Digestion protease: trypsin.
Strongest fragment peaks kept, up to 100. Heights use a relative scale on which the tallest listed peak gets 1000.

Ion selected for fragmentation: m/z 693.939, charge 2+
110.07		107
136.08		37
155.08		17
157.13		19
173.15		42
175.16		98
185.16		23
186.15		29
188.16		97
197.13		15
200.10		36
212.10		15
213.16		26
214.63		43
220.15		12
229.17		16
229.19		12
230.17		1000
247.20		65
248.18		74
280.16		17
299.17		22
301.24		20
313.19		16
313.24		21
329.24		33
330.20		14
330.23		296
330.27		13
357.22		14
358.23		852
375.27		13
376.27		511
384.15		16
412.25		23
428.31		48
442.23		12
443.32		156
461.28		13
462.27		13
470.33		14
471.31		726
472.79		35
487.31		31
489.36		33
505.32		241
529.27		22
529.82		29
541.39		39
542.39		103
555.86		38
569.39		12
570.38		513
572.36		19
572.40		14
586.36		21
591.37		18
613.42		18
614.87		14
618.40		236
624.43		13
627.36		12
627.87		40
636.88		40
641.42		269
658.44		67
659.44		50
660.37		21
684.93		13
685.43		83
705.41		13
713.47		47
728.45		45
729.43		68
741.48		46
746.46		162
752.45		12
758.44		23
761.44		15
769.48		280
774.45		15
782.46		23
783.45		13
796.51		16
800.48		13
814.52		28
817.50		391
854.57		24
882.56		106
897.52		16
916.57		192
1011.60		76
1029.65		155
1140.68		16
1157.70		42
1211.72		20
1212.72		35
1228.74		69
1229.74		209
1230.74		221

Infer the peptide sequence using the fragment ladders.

Converting the precursor at m/z 693.939 (2+) to neutral mass gives 1385.863 Da.

Reading from the C-terminal end, the y series starts at water plus a proton (19.018):
y1 376.27: +357.25 = K(+229.16)
y2 505.32: +129.05 = E
y3 618.40: +113.08 = L/I
y4 746.46: +128.06 = Q
y5 817.50: +71.04 = A
y6 916.57: +99.07 = V
y7 1029.65: +113.08 = L/I
Final y -> MH+: 357.22 = Q with the terminal +229.16

The b series is read from the N-terminus and starts from a proton (1.007):
b1 358.23: +357.22 = Q with the terminal +229.16
b2 471.31: +113.08 = L/I
b3 570.38: +99.07 = V
b4 641.42: +71.04 = A
b5 769.48: +128.06 = Q
b6 882.56: +113.08 = L/I
b7 1011.60: +129.04 = E
From the last b ion up to MH+ less water: 357.26 = K(+229.16)

The matching peptide is [TMT6plex]-QLVAQLEK[TMT6plex]; 1385.865 Da is its calculated mass. The mass differences alone cannot distinguish L from I.

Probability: 99%
Explained peaks:
185.16,int LV-CO
200.10,int AQ
213.16,int LV
230.17,intact tag
299.17,int VAQ
313.19,int AQL
330.23,a1
358.23,b1
376.27,y1
412.25,int LVAQ
442.23,int AQLE
443.32,a2
471.31,b2
487.31,y2-H2O
505.32,y2
542.39,a3
570.38,b3
613.42,a4
618.40,y3
641.42,b4
684.93,precursor-H2O++
685.43,precursor-NH3++
728.45,y4-H2O
729.43,y4-NH3
741.48,a5
746.46,y4
752.45,b5-NH3
769.48,b5
800.48,y5-NH3
817.50,y5
854.57,a6
882.56,b6
916.57,y6
1011.60,b7
1029.65,y7